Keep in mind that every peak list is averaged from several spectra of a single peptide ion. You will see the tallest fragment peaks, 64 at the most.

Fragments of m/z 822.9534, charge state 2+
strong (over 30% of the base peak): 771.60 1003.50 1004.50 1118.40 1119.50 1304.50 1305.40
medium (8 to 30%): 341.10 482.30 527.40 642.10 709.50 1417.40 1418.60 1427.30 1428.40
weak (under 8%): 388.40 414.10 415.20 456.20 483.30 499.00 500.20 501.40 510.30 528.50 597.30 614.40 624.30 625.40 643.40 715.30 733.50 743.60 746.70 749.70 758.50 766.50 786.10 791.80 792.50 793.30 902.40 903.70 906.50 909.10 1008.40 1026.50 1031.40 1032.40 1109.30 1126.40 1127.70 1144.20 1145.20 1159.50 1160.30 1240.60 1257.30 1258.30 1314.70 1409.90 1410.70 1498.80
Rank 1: LNIWDPYEILGIAK (99%)
Formula: C79H121N17O21
Monoisotopic mass: 1643.8923 Da
Explained intensity: 78%
Source protein: Translocation protein sec63 (sec63, Q9HGN7)
Taxon: Schizosaccharomyces pombe
Residues the ladder does not order: L1-N2, G11-I12
Peak annotations:
| m/z | ion |
|---|---|
| 341.10 | b3 |
| 499.00 | a4 |
| 527.40 | b4 |
| 528.50 | b4 iso1 |
| 597.30 | y6-NH3 |
| 624.30 | b5-H2O |
| 642.10 | b5 |
| 709.50 | y12++ |
| 902.40 | b7 |
| 906.50 | y8 |
| 1003.50 | y9 |
| 1004.50 | y9 iso1 |
| 1031.40 | b8 |
| 1032.40 | b8 iso1 |
| 1118.40 | y10 |
| 1119.50 | y10 iso1 |
| 1126.40 | b9-H2O |
| 1144.20 | b9 |
| 1145.20 | b9 iso1 |
| 1257.30 | b10 |
| 1258.30 | b10 iso1 |
| 1304.50 | y11 |
| 1305.40 | y11 iso1 |
| 1410.70 | b12-NH3 |
| 1417.40 | y12 |
| 1418.60 | y12 iso1 |
| 1427.30 | b12 |
| 1428.40 | b12 iso1 |
| 1498.80 | b13 |

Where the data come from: Sample organism: Schizosaccharomyces pombe. Which fragmentation method? CID. Fragment masses are of low resolution, good to about 0.5 m/z.